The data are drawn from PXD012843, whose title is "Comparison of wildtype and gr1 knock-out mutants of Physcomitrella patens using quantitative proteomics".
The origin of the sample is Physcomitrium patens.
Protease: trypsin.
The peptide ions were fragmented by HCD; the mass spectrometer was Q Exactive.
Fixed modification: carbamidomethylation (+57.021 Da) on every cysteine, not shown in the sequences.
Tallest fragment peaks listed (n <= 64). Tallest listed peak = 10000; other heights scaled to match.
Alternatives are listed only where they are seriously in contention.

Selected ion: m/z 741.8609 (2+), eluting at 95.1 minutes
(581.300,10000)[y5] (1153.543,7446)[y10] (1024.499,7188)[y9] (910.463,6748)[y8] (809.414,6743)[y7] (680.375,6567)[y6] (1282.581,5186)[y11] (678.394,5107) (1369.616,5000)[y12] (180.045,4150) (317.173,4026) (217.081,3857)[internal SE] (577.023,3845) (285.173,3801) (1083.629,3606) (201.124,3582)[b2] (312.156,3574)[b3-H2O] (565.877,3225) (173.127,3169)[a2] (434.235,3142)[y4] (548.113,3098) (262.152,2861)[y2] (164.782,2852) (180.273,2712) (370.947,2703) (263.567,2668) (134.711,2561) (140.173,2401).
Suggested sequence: ISEENTEVFATSR
Confidence in the match: almost certain
Other candidates: n/a
Calculated monoisotopic mass: 1481.6998 Da
Source protein: SGT1-like protein (LOC112275288, A0A2K1IN92)
Residues: 122-134
Taxon: Physcomitrium patens
Observed mass: 1481.707 Da